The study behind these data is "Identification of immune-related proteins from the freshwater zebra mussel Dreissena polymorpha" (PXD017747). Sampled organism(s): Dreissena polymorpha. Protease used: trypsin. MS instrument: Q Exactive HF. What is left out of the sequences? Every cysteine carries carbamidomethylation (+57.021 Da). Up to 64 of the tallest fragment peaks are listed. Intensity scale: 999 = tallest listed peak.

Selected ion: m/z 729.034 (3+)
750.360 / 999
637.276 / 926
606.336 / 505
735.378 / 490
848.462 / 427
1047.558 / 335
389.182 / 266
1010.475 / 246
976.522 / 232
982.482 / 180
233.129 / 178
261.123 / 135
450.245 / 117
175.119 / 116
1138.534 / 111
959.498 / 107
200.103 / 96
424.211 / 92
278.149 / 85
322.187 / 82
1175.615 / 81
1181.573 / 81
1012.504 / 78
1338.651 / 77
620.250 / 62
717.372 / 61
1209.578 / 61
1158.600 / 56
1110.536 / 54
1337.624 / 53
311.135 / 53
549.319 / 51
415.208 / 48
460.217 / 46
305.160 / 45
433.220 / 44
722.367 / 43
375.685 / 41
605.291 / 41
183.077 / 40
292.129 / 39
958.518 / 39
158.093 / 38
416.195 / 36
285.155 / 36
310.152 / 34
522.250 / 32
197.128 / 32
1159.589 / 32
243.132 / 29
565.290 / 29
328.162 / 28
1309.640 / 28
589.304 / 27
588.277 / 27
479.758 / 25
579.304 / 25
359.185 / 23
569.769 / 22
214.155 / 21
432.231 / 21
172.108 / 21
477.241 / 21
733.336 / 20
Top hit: RMAYDLPYQAQLEGVQFR, probability 99%
Mods: none
Calculated mass: 2184.0786 Da
Matched intensity: 93%
Bonds covered: 15 of 17
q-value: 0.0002
Source protein: Reelin (DPMN_131701, A0A9D4FR46)
Neutral mass: 2184.080 Da
Order taken from the database: R1-A3
Fragment ions:
y1-NH3: 158.093
int QA-CO: 172.108
y1: 175.119
int QA: 200.103
int PY-CO: 233.129
int LE: 243.132
int PY: 261.123
int GVQ: 285.155
int YQ: 292.129
y2-NH3: 305.160
y2: 322.187
int QAQ: 328.162
b3: 359.185
b6++: 375.685
int PYQ: 389.182
b7-H2O++: 415.208
b7++: 424.211
y3-NH3: 433.220
y3: 450.245
int PYQA: 460.217
y8-H2O++: 479.758
b4: 522.250
y4: 549.319
b9++: 569.769
y10-H2O++: 579.304
int PYQAQ: 588.277
y5-NH3: 589.304
b10++: 605.291
y5: 606.336
b5-NH3: 620.250
b5: 637.276
y6-H2O: 717.372
a6: 722.367
b6-NH3: 733.336
y6: 735.378
b6: 750.360
y7: 848.462
y8-H2O: 958.518
y8-NH3: 959.498
y8: 976.522
a8: 982.482
b8: 1010.475
y9: 1047.558
a9: 1110.536
b9: 1138.534
y10-NH3: 1158.600
y10: 1175.615
a10: 1181.573
b10: 1209.578
a11: 1309.640
b11: 1337.624